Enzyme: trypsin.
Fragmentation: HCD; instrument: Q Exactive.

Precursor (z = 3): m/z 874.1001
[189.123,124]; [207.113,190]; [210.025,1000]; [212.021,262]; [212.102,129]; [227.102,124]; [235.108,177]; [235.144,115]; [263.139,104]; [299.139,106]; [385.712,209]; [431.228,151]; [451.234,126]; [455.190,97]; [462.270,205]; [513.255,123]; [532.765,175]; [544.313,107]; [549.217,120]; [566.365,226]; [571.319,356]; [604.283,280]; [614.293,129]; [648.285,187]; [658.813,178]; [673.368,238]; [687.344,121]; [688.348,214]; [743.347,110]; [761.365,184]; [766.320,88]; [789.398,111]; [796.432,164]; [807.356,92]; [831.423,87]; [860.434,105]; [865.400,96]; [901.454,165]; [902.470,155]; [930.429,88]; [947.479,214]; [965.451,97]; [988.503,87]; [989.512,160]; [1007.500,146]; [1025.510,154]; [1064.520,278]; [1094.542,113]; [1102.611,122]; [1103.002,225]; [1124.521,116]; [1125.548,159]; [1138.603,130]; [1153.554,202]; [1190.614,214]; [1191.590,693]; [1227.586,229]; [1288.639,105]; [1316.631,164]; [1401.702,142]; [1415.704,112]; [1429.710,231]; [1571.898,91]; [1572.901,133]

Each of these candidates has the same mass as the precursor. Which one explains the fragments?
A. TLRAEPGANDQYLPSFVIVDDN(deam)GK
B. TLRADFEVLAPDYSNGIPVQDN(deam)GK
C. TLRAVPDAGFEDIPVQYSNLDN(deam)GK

It's A: TLRAEPGANDQYLPSFVIVDDN(deam)GK.

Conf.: 90%
Labelled peaks: y5 549.217, y6 648.285, y7 761.365, y8 860.434, y9 1007.500, y10 1094.542, y11 1191.590, y21^2 1125.548, b5 571.319, b8 796.432, b10 1025.510, b10^2 513.255, b11 1153.554, b12 1316.631, b12^2 658.813, b13 1429.710, y7-H2O 743.347, y9-H2O 989.512, y14-H2O^2 789.398, int(PSFV) 431.228, int(PGAND) 455.190, int(PSFVI) 544.313